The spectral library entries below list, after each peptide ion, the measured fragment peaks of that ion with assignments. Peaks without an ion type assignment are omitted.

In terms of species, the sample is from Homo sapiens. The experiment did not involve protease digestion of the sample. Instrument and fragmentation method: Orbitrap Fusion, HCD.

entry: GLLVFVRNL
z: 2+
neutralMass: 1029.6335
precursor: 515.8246
MZ: [86.096, 120.080, 132.102, 143.118, 171.113, 185.164, 213.160, 229.118, 284.197, 383.265, 402.246, 430.772, 501.314, 530.332, 648.383, 747.451, 860.533]
y: [100, 49, 18, 15, 11, 6, 5, 5, 12, 5, 6, 5, 10, 4, 33, 22, 11]
label: ["imm(L/I)", "imm(F)", "y1", "a2", "b2", "internal LV-28", "internal LV", "y2-17", "b3", "b4", "y3", "y7^2", "y4", "b5", "y5", "y6", "y7"]
Match probability: 99%

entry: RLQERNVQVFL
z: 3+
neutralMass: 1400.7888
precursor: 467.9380
MZ: [101.071, 112.087, 120.081, 132.102, 247.144, 279.170, 342.198, 390.710, 398.251, 399.223, 440.246, 448.758, 504.274, 512.786, 527.294, 562.321, 627.337, 635.855, 666.369, 780.410, 879.479, 896.506, 1007.536, 1024.564]
y: [3, 1, 63, 20, 1, 18, 6, 3, 2, 10, 1, 9, 3, 59, 4, 100, 1, 81, 2, 8, 3, 1, 2, 2]
label: ["imm(Q)", "imm(R-17)", "imm(F)", "y1", "internal VF", "y2", "b5^2", "b6-17^2", "b3", "b6^2", "b7-17^2", "b7^2", "b8-17^2", "b8^2", "b4", "b9^2", "b10-17^2", "b10^2", "b5-17", "b6-17", "b7-17", "b7", "b8-17", "b8"]
Match probability: 99%

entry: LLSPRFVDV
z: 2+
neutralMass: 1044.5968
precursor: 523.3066
MZ: [86.096, 118.086, 120.081, 173.129, 199.181, 201.123, 227.176, 233.113, 314.208, 341.194, 401.218, 410.223, 464.767, 514.301, 615.326, 732.405, 801.428, 813.499, 819.436, 914.506, 928.525, 932.520]
y: [94, 9, 5, 4, 49, 4, 30, 10, 7, 3, 3, 6, 4, 18, 5, 29, 3, 9, 100, 3, 9, 12]
label: ["imm(L/I)", "y1", "imm(F)", "internal LS-28", "a2", "internal LS", "b2", "y2", "b3", "internal SPR", "y7-18^2", "y7^2", "b8^2", "p-18^2", "internal PRFVD", "y6", "y7-18", "b7", "y7", "y8-18", "b8", "y8"]
Match probability: 99%

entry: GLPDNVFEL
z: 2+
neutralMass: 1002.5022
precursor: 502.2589
MZ: [84.044, 86.096, 102.055, 120.081, 132.102, 143.118, 171.113, 183.149, 185.092, 211.144, 213.087, 243.134, 249.123, 261.145, 277.118, 327.130, 390.202, 408.213, 426.199, 497.236, 573.268, 579.278, 596.304, 702.310, 715.378, 726.347, 743.373, 833.405, 855.390, 872.417]
y: [10, 100, 9, 40, 49, 39, 15, 6, 4, 4, 11, 26, 3, 8, 10, 23, 3, 9, 14, 3, 5, 5, 15, 13, 3, 4, 9, 14, 4, 17]
label: ["imm(E-18)", "imm(L/I)", "imm(E)", "imm(F)", "y1", "a2", "b2", "internal LP-28", "internal PD-28", "internal LP", "internal PD", "y2-18", "internal FE-28", "y2", "internal FE", "internal PDN", "y3-18", "y3", "internal PDNV", "b5", "internal PDNVF", "b6-17", "b6", "internal PDNVFE", "a7", "b7-17", "b7", "y7", "b8-17", "b8"]
Match probability: 99%

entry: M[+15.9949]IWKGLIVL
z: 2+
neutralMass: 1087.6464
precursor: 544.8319
MZ: [84.081, 86.096, 132.102, 159.092, 199.181, 213.160, 227.176, 231.171, 233.132, 261.127, 284.197, 315.182, 373.207, 383.208, 412.293, 429.750, 447.207, 479.284, 485.288, 512.832, 535.826, 568.326, 575.302, 632.324, 642.456, 681.410, 717.412, 745.407, 794.493, 828.535, 830.497, 858.491, 893.561, 957.559]
y: [17, 92, 37, 17, 5, 3, 5, 44, 35, 20, 4, 7, 3, 4, 6, 16, 15, 60, 4, 8, 7, 6, 3, 8, 3, 7, 8, 42, 11, 16, 5, 100, 3, 31]
label: ["imm(K-17)", "imm(L/I)", "y1", "imm(W)", "internal LI-28", "y2-18", "internal LI", "y2", "a2", "b2", "internal GLI", "internal WK", "b6^2", "b3-64", "internal KGLI", "b7^2", "b3", "b8^2", "internal IWKG", "p-64^2", "p-18^2", "b5-64", "b4", "b5", "y6", "b6-64", "a6", "b6", "b7-64", "y7", "a7", "b7", "b8-64", "b8"]
Match probability: 99%